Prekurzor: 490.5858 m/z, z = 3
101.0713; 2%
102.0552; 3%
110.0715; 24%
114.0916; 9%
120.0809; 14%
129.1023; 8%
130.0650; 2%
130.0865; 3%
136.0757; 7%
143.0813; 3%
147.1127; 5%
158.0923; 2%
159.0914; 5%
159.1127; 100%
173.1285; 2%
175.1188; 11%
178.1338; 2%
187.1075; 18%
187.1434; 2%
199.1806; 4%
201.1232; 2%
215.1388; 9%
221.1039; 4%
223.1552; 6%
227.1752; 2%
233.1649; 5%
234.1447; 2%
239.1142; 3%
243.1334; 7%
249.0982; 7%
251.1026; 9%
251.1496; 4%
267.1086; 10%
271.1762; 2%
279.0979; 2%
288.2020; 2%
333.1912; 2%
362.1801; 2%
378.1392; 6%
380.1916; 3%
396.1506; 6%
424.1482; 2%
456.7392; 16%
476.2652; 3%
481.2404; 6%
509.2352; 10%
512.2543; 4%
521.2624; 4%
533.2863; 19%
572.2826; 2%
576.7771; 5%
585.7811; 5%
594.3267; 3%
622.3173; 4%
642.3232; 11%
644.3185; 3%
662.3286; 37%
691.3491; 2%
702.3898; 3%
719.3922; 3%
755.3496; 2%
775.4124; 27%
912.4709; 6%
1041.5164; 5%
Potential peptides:
1. SVLEEHIEGGMLR - 0.99
Elemental formula: C62H104N18O21S
Precursor error: +0.8 ppm
Share of listed intensity explained: 76%
Bond coverage: 10 of 12
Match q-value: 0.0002
Protein match: RNA cytidine acetyltransferase (l(1)G0020, Q9W3C1)
Position in protein: 879-891
Peak labels: 102.0552 imm. E; 110.0715 imm. H; 158.0923 y1-17; 159.1127 a2; 175.1188 y1; 187.1075 b2; 215.1388 int. LE-28; 223.1552 int. HI-28; 239.1142 int. EH-28; 243.1334 int. LE; 249.0982 int. EH-18; 251.1496 int. HI; 267.1086 int. EH; 271.1762 y2-17; 288.2020 y2; 362.1801 int. EHI-18; 378.1392 int. EEH-18; 380.1916 int. EHI; 396.1506 int. EEH; 456.7392 y8^2; 476.2652 y4; 509.2352 int. LEEH; 512.2543 y9-18^2; 521.2624 y9^2; 533.2863 y5; 576.7771 y10-18^2; 585.7811 y10^2; 642.3232 y11^2; 644.3185 y6-18; 662.3286 y6; 775.4124 y7; 912.4709 y8; 1041.5164 y9

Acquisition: The sample material stems from Drosophila melanogaster. Digestion protease: trypsin. Instrument used: Q Exactive. Fragmentation used: HCD.